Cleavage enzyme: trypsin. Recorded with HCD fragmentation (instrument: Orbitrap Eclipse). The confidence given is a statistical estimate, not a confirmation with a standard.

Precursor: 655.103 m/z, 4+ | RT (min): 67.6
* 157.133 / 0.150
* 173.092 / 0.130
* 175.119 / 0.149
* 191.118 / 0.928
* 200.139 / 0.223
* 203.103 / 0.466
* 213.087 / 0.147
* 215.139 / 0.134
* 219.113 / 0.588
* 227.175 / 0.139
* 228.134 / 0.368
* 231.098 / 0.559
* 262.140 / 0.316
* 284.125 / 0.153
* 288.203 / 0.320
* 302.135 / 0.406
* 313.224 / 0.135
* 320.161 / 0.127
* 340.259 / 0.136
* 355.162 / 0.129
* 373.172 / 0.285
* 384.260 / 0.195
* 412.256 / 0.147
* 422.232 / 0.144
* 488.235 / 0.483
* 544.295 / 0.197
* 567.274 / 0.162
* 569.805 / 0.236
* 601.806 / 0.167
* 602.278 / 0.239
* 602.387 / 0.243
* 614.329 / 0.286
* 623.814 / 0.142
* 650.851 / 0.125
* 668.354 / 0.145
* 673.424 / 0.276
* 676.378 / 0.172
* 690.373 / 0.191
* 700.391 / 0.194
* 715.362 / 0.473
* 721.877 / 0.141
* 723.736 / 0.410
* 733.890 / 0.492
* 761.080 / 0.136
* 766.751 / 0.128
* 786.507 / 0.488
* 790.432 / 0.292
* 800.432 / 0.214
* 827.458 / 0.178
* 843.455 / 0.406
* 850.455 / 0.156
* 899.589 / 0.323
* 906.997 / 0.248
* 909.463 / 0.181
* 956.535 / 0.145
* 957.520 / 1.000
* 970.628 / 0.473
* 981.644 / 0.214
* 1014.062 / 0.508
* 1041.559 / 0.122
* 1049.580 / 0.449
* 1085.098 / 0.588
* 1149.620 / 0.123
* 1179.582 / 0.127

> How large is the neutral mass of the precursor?
The neutral mass is 2616.383 Da, from (m/z − 1.00728) × 4.

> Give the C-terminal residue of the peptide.
It is lysine (K).

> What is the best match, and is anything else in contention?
{"FATEAAITILRIDDMIKLNPEDK": 0.99}

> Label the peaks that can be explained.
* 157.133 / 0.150 n/a
* 173.092 / 0.130 internal-AT
* 175.119 / 0.149 n/a
* 191.118 / 0.928 a2
* 200.139 / 0.223 n/a
* 203.103 / 0.466 internal-TE-CO
* 213.087 / 0.147 internal-TE-H2O
* 215.139 / 0.134 internal-IT
* 219.113 / 0.588 b2
* 227.175 / 0.139 internal-IL
* 228.134 / 0.368 n/a
* 231.098 / 0.559 internal-TE
* 262.140 / 0.316 y2
* 284.125 / 0.153 internal-ATE-H2O
* 288.203 / 0.320 n/a
* 302.135 / 0.406 internal-ATE
* 313.224 / 0.135 n/a
* 320.161 / 0.127 b3
* 340.259 / 0.136 n/a
* 355.162 / 0.129 n/a
* 373.172 / 0.285 y3-H2O
* 384.260 / 0.195 n/a
* 412.256 / 0.147 n/a
* 422.232 / 0.144 y7²⁺
* 488.235 / 0.483 y4
* 544.295 / 0.197 y9²⁺
* 567.274 / 0.162 n/a
* 569.805 / 0.236 n/a
* 601.806 / 0.167 y10²⁺
* 602.278 / 0.239 y5
* 602.387 / 0.243 n/a
* 614.329 / 0.286 n/a
* 623.814 / 0.142 n/a
* 650.851 / 0.125 p-NH3⁴⁺
* 668.354 / 0.145 n/a
* 673.424 / 0.276 n/a
* 676.378 / 0.172 y17³⁺
* 690.373 / 0.191 n/a
* 700.391 / 0.194 n/a
* 715.362 / 0.473 y6
* 721.877 / 0.141 n/a
* 723.736 / 0.410 y19³⁺
* 733.890 / 0.492 n/a
* 761.080 / 0.136 n/a
* 766.751 / 0.128 y20³⁺
* 786.507 / 0.488 n/a
* 790.432 / 0.292 n/a
* 800.432 / 0.214 y21³⁺
* 827.458 / 0.178 n/a
* 843.455 / 0.406 y7
* 850.455 / 0.156 y14²⁺
* 899.589 / 0.323 n/a
* 906.997 / 0.248 y15²⁺
* 909.463 / 0.181 n/a
* 956.535 / 0.145 y8
* 957.520 / 1.000 y16²⁺
* 970.628 / 0.473 n/a
* 981.644 / 0.214 n/a
* 1014.062 / 0.508 y17²⁺
* 1041.559 / 0.122 n/a
* 1049.580 / 0.449 y18²⁺
* 1085.098 / 0.588 y19²⁺
* 1149.620 / 0.123 y20²⁺
* 1179.582 / 0.127 n/a
Further peaks fit a co-eluting peptide: GLGLAIIAGSVLVK (2+), giving 228.134 = b3, 412.256 = b5, 602.387 = y6, 673.424 = y7, 786.507 = y8, 899.589 = y9, 970.628 = y10